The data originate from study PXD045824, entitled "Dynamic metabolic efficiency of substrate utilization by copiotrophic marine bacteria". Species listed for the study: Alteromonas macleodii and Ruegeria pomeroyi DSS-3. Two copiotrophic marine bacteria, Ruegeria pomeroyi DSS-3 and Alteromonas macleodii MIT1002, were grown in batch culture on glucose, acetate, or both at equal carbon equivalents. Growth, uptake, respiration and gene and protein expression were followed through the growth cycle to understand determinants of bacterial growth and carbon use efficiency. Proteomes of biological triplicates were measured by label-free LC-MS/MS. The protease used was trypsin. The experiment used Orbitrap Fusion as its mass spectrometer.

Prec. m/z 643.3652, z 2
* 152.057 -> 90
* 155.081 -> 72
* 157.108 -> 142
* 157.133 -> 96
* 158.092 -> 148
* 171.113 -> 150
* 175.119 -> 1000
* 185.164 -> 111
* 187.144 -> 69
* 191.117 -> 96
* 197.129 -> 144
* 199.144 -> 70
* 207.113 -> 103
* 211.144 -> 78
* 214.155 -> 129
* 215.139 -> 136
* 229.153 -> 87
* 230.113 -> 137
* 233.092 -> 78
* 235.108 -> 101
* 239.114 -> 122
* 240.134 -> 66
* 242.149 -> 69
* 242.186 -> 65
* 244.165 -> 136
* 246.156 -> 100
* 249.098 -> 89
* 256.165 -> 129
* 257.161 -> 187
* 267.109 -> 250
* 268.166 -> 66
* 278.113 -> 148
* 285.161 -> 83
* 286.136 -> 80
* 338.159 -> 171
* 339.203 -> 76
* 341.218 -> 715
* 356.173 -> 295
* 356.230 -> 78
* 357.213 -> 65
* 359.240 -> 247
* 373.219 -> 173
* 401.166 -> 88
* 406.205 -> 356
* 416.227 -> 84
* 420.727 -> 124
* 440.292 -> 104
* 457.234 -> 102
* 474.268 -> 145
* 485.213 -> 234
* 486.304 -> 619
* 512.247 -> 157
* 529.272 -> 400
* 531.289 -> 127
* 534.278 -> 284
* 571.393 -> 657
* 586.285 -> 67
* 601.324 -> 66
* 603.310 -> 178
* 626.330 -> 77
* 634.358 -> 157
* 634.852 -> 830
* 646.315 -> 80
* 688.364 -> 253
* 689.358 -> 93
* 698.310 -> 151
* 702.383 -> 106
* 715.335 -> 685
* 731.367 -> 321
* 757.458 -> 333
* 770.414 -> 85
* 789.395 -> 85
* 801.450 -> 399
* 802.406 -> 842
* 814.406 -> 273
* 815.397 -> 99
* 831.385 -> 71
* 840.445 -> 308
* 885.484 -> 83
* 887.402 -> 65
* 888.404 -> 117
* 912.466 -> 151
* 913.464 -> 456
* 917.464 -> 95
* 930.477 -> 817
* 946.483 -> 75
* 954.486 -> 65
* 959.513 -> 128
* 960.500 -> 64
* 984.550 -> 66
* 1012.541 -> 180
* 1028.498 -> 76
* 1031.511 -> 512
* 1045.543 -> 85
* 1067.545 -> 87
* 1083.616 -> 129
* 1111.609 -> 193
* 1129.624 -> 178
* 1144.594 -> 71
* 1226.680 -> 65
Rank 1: RGISDADVVVVR [almost certain]
Mods: none
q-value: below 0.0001
Protein: YtoQ family protein (SPO3492, Q5LMS0)
Protein positions: 90-101
Taxon: Ruegeria pomeroyi
Order taken from the database: G2-I3, S4-D5, A6-D7
Fragment ions:
y1-H2O 157.108
y1-NH3 158.092
y1 175.119
y2-NH3 257.161
y3-NH3 356.230
int DADV 401.166
b9^2 457.234
b5-NH3 512.247
b5 529.272
y5 571.393
precursor-H2O^2 634.358
precursor-NH3^2 634.852
b7-NH3 698.310
b7 715.335
y7 757.458
b8 814.406
b9 913.464
y9 959.513
a10 984.550
b10 1012.541
a11 1083.616
b11 1111.609
y11 1129.624
Looks chimeric with: AALTQAQEDLAR, 2+, precursor 643.84. Ions: y2 246.156, b3 256.165, b4 357.213, y3 359.240, y4 474.268, y5 603.310, y6 731.367, y7 802.406, y9 1031.511, y10 1144.594